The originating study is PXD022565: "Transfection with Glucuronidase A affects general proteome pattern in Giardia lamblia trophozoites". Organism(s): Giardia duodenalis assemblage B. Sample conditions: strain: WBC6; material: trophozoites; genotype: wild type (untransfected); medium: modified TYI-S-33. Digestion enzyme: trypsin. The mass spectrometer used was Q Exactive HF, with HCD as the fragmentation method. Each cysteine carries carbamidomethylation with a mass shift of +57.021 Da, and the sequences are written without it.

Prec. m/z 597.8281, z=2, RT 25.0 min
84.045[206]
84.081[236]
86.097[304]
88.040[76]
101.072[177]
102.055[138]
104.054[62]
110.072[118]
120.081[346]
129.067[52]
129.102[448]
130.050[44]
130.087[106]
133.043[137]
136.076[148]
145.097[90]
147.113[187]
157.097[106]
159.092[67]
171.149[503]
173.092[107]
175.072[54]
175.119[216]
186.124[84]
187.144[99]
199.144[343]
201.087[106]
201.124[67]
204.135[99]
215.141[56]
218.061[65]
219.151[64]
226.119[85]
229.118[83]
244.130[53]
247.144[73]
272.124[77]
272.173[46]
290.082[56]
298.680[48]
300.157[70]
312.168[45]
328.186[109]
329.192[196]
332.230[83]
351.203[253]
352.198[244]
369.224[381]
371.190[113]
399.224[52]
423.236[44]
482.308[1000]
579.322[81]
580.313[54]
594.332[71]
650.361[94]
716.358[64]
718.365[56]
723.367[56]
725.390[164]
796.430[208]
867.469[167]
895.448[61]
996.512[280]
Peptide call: VVEAAEPGLPGR (confidence 0.99)
Modifications: none
Formula: C52H87N15O17
Monoisotopic mass: 1193.6404 Da
Error: +1.0 ppm
Bond coverage: 7 of 11
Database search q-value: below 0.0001
Precursor neutral mass: 1193.642 Da
Order not fixed by the main ion series: P7-L9, P10-G11
Interpreted peaks: 84.045 imm E-H2O | 86.097 imm L/I | 102.055 imm E | 171.149 a2 | 175.119 y1 | 199.144 b2 | 272.124 internal EAA | 298.680 y6²⁺ | 300.157 internal VEA | 312.168 y3-NH3 | 328.186 b3 | 329.192 y3 | 371.190 internal VEAA | 399.224 b4 | 579.322 y6-NH3 | 725.390 y7 | 796.430 y8 | 867.469 y9 | 996.512 y10